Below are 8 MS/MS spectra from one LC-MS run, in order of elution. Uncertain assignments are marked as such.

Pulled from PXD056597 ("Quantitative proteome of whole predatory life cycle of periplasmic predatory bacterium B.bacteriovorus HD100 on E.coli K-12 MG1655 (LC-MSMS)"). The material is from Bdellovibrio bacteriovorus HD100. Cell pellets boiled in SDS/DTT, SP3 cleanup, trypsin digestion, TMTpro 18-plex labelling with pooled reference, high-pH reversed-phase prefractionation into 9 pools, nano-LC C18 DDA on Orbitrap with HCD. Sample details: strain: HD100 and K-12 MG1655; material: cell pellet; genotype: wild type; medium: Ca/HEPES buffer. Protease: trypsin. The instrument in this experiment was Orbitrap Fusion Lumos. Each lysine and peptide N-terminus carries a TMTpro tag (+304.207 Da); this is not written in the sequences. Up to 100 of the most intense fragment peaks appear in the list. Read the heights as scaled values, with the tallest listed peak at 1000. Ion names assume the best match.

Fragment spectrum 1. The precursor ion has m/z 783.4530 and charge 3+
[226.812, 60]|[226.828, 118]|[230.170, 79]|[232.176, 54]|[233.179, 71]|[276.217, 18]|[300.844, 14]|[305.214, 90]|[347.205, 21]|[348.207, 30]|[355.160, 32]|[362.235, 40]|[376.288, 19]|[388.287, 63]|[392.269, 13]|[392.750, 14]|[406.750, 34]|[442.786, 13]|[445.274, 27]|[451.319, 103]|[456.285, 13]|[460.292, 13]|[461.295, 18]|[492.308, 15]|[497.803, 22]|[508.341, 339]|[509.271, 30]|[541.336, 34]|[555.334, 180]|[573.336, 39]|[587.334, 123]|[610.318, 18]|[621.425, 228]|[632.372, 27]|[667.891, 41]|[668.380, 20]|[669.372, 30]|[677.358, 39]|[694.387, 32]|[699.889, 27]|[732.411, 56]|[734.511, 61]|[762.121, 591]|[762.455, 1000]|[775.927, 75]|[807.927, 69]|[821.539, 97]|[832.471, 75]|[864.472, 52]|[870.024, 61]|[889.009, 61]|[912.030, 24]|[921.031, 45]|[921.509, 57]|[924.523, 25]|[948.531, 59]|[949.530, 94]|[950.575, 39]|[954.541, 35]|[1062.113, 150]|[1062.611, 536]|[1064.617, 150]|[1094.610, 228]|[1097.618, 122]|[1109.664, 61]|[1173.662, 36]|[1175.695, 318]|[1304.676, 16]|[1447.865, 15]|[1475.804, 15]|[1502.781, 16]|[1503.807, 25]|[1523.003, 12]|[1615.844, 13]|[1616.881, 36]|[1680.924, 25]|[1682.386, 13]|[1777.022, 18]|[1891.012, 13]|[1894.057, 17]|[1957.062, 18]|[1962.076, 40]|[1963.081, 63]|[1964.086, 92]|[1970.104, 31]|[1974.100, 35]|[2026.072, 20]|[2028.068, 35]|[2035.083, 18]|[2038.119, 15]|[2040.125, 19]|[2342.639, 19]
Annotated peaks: 451.319 -> y1, 508.341 -> y2, 621.425 -> y3, 734.511 -> y4, 821.539 -> y5, 950.575 -> y6, 1175.695 -> y9, 870.024 -> y11^2, 362.235 -> b1, 509.271 -> b2, 610.318 -> b3, 1173.662 -> b5, 587.334 -> b5^2, 699.889 -> b8^2, 807.927 -> b10^2, 864.472 -> b11^2, 949.530 -> b13^2, 912.030 -> y12-17^2, 1970.104 -> y13-17, 445.274 -> b2-64, 677.358 -> b4-64, 1109.664 -> b5-64, 1777.022 -> b12-64, 762.121 -> prec-64^3, 355.160 -> internal PGAE, 762.455 -> internal TMKP, 305.214 -> intact tag
Possible sequences:
* GM(ox)TMKPGAESIIGK (confidence 99%)

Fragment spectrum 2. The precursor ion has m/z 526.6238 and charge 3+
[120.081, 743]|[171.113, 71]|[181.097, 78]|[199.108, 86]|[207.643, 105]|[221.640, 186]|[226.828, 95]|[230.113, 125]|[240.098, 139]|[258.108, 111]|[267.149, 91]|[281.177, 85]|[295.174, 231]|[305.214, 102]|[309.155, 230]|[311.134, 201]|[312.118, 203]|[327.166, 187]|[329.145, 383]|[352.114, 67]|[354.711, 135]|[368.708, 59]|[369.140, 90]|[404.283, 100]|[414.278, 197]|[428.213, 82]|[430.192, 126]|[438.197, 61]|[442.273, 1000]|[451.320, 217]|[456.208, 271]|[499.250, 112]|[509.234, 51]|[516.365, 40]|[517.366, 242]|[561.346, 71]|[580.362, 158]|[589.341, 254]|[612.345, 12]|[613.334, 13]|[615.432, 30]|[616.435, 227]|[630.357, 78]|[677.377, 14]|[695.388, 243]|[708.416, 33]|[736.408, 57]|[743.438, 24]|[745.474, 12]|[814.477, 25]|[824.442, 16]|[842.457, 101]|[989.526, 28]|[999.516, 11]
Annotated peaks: 451.320 -> y1, 580.362 -> y2, 695.388 -> y3, 842.457 -> y4, 989.526 -> y5, 442.273 -> b1, 221.640 -> b1^2, 589.341 -> b2, 295.174 -> b2^2, 736.408 -> b3, 368.708 -> b3^2, 677.377 -> y3-18, 824.442 -> y4-18, 414.278 -> a1, 561.346 -> a2, 708.416 -> a3, 120.081 -> immonium F, 305.214 -> intact tag
Possible sequences:
* HFFFDEK (confidence 99%)

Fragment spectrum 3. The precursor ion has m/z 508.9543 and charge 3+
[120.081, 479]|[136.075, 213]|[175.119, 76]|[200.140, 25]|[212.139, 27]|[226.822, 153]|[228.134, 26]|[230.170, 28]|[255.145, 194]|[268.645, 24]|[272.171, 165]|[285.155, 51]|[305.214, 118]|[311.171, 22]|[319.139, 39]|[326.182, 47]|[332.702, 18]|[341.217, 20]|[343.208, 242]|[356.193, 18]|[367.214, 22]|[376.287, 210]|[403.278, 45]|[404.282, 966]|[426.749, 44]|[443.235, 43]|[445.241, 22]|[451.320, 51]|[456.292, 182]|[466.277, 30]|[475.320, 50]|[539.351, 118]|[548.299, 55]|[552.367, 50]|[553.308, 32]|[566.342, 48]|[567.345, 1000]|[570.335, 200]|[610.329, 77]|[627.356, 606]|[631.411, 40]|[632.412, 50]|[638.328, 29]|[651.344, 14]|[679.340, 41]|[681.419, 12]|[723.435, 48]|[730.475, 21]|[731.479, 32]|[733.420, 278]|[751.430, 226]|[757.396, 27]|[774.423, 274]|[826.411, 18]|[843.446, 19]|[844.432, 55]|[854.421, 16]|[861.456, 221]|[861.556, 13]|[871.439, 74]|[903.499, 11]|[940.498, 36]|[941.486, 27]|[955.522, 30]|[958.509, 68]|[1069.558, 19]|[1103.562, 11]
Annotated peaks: 175.119 -> y1, 272.171 -> y2, 343.208 -> y3, 456.292 -> y4, 570.335 -> y5, 627.356 -> y6, 774.423 -> y7, 861.456 -> y8, 958.509 -> y9, 404.282 -> b1, 567.345 -> b2, 751.430 -> b4, 955.522 -> b6, 1069.558 -> b7, 255.145 -> y2-17, 326.182 -> y3-17, 553.308 -> y5-17, 610.329 -> y6-17, 757.396 -> y7-17, 843.446 -> y8-18, 844.432 -> y8-17, 940.498 -> y9-18, 941.486 -> y9-17, 1103.562 -> y10-18, 733.420 -> b4-18, 376.287 -> a1, 539.351 -> a2, 723.435 -> a4, 200.140 -> internal NL-28, 228.134 -> internal NL, 285.155 -> internal GNL, 319.139 -> internal FGN, 356.193 -> internal GNLA, 120.081 -> immonium F, 136.075 -> immonium Y, 305.214 -> intact tag
Possible sequences:
* VYPSFGNLAPR (confidence 99%)

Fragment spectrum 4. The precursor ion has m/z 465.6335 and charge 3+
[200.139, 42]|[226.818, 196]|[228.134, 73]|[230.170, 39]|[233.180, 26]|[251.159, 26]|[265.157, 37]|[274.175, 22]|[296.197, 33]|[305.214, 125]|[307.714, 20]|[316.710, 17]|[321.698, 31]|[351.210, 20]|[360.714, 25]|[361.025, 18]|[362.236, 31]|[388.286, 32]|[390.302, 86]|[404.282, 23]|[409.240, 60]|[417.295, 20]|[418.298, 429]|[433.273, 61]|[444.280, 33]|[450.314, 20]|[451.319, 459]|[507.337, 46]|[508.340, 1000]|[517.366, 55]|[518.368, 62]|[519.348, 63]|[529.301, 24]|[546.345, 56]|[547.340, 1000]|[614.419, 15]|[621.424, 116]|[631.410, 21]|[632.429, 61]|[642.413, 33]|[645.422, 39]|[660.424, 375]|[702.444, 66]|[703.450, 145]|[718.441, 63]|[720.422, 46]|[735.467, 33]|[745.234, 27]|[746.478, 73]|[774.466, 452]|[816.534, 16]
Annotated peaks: 451.319 -> y1, 508.340 -> y2, 621.424 -> y3, 735.467 -> y4, 418.298 -> b1, 547.340 -> b2, 660.424 -> b3, 774.466 -> b4, 718.441 -> y4-17, 642.413 -> b3-18, 390.302 -> a1, 519.348 -> a2, 632.429 -> a3, 200.139 -> internal LN-28, 228.134 -> internal LN, 305.214 -> intact tag
Possible sequences:
* IELNIGK (confidence 65%)
* LELNLGK (confidence 35%)
The sequence fits with Ile and with Leu.

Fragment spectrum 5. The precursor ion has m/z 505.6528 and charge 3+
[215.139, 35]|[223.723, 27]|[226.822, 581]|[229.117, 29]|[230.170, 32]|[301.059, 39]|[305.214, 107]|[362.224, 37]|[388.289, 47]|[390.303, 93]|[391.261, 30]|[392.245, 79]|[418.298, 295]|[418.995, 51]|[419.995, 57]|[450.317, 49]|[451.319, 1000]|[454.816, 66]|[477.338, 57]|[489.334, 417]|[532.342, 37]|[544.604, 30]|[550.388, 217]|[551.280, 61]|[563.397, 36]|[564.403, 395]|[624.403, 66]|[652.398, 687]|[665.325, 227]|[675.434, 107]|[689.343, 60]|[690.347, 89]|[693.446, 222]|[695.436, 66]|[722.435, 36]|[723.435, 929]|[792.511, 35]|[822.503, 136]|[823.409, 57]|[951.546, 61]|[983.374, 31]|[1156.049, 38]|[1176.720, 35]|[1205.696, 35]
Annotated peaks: 451.319 -> y1, 564.403 -> y2, 693.446 -> y3, 792.511 -> y4, 418.298 -> b1, 489.334 -> b2, 652.398 -> b3, 723.435 -> b4, 822.503 -> b5, 951.546 -> b6, 675.434 -> y3-18, 390.303 -> a1, 624.403 -> a3, 695.436 -> a4, 229.117 -> internal VE, 305.214 -> intact tag
Possible sequences:
* IAYAVELK (confidence 99%)

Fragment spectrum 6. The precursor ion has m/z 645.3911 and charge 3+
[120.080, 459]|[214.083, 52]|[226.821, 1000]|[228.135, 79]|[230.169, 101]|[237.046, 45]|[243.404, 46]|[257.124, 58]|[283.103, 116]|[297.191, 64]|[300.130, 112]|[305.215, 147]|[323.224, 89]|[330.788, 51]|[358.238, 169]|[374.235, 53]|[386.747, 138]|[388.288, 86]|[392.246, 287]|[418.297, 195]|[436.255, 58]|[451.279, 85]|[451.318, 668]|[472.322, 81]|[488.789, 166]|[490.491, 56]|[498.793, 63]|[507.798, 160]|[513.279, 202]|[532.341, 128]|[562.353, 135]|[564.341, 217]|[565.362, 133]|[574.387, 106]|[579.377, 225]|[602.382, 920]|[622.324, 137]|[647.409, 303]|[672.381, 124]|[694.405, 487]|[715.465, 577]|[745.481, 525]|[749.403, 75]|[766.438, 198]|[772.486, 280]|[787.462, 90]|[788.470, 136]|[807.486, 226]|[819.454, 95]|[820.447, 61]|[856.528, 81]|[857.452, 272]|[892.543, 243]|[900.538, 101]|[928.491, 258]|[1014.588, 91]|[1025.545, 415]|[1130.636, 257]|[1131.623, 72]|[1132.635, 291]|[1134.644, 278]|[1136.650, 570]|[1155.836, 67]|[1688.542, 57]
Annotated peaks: 451.318 -> y1, 579.377 -> y2, 694.405 -> y3, 807.486 -> y4, 392.246 -> b1, 602.382 -> b3, 715.465 -> b4, 772.486 -> b5, 900.538 -> b6, 1014.588 -> b7, 562.353 -> y2-17, 574.387 -> a3, 300.130 -> internal GQN, 305.215 -> intact tag
Possible sequences:
* SPLLGQNLLDQK (confidence 99%)

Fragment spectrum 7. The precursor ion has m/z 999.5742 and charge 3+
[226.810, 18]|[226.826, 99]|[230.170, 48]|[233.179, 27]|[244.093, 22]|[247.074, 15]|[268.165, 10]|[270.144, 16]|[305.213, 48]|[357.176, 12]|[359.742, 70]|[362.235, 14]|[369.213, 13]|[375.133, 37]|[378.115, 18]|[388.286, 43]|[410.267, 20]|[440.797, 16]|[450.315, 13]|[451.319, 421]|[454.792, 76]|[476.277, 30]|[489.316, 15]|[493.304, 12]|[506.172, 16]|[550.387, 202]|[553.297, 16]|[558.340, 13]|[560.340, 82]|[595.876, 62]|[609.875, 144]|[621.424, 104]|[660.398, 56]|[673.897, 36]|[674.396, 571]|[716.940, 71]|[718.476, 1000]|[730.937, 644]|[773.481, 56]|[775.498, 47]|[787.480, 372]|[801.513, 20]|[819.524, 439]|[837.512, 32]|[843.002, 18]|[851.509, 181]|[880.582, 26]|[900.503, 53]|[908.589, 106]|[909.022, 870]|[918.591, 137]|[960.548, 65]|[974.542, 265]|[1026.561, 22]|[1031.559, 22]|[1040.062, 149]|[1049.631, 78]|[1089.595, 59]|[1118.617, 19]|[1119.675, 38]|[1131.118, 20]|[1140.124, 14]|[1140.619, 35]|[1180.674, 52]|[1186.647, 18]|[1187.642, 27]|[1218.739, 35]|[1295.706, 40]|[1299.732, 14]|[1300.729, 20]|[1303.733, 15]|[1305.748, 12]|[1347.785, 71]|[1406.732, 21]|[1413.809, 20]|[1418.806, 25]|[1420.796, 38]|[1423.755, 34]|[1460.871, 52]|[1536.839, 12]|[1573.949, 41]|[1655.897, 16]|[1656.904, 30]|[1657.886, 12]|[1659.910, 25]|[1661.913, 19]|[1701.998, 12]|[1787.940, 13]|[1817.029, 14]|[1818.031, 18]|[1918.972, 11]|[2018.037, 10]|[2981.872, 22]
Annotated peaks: 451.319 -> y1, 550.387 -> y2, 621.424 -> y3, 718.476 -> y4, 359.742 -> y4^2, 819.524 -> y5, 410.267 -> y5^2, 918.591 -> y6, 1049.631 -> y7, 1180.674 -> y8, 1295.706 -> y9, 1423.755 -> y10, 1536.839 -> y11, 362.235 -> b1, 476.277 -> b2, 454.792 -> b3^2, 1119.675 -> b5, 560.340 -> b5^2, 1218.739 -> b6, 609.875 -> b6^2, 1347.785 -> b7, 674.396 -> b7^2, 1460.871 -> b8, 730.937 -> b8^2, 1573.949 -> b9, 787.480 -> b9^2, 1701.998 -> b10, 851.509 -> b10^2, 1817.029 -> b11, 909.022 -> b11^2, 974.542 -> b12^2, 1040.062 -> b13^2, 1089.595 -> b14^2, 1140.124 -> b15^2, 801.513 -> y5-18, 1406.732 -> y10-17, 843.002 -> b10-17^2, 900.503 -> b11-17^2, 1131.118 -> b15-18^2, 880.582 -> a3, 244.093 -> internal QD, 247.074 -> internal DM, 268.165 -> internal PAV, 270.144 -> internal TPA, 357.176 -> internal IQD, 369.213 -> internal VTPA, 375.133 -> internal QDM, 378.115 -> internal DMM, 506.172 -> internal QDMM, 553.297 -> internal PNVEL, 305.213 -> intact tag, 1140.619 -> b15^2 isotope, 1818.031 -> b11 isotope
Possible sequences:
* GNKPNVELIQDMMVTPAVK (confidence 99%)

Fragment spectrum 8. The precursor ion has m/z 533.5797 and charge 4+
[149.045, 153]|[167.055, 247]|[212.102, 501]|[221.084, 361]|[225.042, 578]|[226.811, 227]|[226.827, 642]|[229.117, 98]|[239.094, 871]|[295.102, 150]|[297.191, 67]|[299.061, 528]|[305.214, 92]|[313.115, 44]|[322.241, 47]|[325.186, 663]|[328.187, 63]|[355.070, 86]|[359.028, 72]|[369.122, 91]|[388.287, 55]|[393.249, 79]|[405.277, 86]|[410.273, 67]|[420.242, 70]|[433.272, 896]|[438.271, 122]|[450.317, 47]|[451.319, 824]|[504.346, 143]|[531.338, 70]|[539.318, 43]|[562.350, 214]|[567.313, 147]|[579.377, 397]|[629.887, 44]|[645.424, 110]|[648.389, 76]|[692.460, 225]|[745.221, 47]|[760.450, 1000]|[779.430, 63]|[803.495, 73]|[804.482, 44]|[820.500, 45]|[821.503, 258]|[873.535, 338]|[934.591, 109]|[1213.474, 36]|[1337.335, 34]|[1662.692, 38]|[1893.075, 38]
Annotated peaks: 451.319 -> y1, 579.377 -> y2, 692.460 -> y3, 821.503 -> y4, 934.591 -> y5, 629.887 -> y8^2, 433.272 -> b1, 645.424 -> b3, 760.450 -> b4, 873.535 -> b5, 562.350 -> y2-17, 803.495 -> y4-18, 804.482 -> y4-17, 405.277 -> a1, 504.346 -> a2, 212.102 -> internal PN, 229.117 -> internal ID, 325.186 -> internal IPN, 328.187 -> internal VID, 438.271 -> internal IPNL, 567.313 -> internal PNLIE, 305.214 -> intact tag
Possible sequences:
* QVIDIPNLIELQK (confidence 99%)